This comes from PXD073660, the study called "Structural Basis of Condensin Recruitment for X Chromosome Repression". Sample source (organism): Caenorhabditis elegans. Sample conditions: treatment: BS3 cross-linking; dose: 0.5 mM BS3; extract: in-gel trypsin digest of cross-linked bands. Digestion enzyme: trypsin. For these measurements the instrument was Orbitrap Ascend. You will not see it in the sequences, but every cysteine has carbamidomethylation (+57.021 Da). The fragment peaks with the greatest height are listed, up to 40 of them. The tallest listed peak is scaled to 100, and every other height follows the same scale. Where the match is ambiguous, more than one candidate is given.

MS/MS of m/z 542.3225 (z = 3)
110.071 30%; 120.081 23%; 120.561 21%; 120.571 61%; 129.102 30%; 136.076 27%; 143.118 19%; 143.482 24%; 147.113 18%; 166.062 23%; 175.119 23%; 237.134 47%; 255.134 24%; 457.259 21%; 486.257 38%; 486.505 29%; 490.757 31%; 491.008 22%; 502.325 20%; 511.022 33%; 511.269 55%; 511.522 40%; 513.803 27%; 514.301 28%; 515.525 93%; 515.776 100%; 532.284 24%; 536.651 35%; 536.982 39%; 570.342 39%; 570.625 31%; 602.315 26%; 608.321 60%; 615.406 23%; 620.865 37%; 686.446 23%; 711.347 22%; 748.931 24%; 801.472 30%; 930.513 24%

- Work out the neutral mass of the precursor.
  It comes to 1623.946 Da, via (m/z − 1.00728) × 3.

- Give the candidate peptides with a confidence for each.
  KKPLVEEDALEILK (99%)

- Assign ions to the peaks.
  147.11 y1
502.33 y4
615.41 y5
686.45 y6
801.47 y7
930.51 y8
748.93 y13²⁺
129.10 b2²⁺
536.65 precursor-NH3³⁺
536.98 precursor-NH3³⁺ M+1

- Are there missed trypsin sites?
  It contains 1, located after K1.